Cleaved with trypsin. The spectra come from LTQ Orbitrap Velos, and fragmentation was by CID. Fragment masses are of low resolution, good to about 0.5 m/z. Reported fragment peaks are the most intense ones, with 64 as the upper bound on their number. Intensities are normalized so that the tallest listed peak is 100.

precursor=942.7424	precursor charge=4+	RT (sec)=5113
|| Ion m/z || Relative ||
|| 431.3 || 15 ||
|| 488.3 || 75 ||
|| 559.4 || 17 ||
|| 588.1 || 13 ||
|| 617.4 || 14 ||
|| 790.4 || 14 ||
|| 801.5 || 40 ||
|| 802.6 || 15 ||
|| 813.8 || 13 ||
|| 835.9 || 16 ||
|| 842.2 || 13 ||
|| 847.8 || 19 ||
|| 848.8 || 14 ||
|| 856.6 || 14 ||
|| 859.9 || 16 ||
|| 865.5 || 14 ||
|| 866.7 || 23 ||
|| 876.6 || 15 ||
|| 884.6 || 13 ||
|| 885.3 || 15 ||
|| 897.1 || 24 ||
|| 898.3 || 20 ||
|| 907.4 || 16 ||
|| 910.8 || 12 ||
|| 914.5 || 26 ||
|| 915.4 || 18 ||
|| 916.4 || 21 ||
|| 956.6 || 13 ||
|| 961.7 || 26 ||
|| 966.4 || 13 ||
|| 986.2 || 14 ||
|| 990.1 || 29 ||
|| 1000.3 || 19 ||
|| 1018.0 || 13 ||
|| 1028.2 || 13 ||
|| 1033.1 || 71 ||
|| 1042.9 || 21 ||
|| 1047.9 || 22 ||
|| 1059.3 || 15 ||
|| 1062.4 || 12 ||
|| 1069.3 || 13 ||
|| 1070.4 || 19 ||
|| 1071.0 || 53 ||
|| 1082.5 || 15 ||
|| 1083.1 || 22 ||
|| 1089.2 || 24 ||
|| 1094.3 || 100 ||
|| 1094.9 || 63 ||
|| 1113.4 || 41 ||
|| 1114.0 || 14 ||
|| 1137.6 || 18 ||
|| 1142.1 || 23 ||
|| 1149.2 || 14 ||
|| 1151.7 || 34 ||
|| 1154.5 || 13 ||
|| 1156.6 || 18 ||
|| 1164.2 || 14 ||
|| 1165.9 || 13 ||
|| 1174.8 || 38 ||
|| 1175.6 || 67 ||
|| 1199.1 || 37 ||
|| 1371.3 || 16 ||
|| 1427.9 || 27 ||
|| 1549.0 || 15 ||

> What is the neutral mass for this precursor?
Computed: 3766.940 Da. Method: (m/z − 1.00728) × 4.

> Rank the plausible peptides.
KGNYAERVGAGAPVYM(+15.99)AAVLEYLTAEILELAGNAAR [0.98]

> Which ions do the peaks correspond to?
431.3 y4
488.3 y5
559.4 y6
588.1 b12++
801.5 y8
802.6 y8 13C
876.6 b17++
914.5 y9
915.4 y9 13C
961.7 b19++
990.1 b28+++
1018.0 b20++
1033.1 b29+++
1071.0 b30+++
1082.5 b21++
1094.3 b31+++
1113.4 b32+++
1151.7 b33+++
1156.6 y11
1164.2 b22++
1174.8 b12
1371.3 b26++
1427.9 b27++
1549.0 b29++

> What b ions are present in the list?
b12, b17, b19, b20, b21, b22, b26, b27, b28, b29, b30, b31, b32 and b33.

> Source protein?
Histone H2A type 2-A (H2AC18, Q6FI13), residues 37 to 72 (shared; other genes: 1).

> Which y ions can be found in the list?
y4, y5, y6, y8, y9 and y11.

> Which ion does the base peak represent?
At m/z 1094.3: b31+++, corresponding to the first 31 residues (KGNYAERVGAGAPVYMAAVLEYLTAEILELA), charge 3+.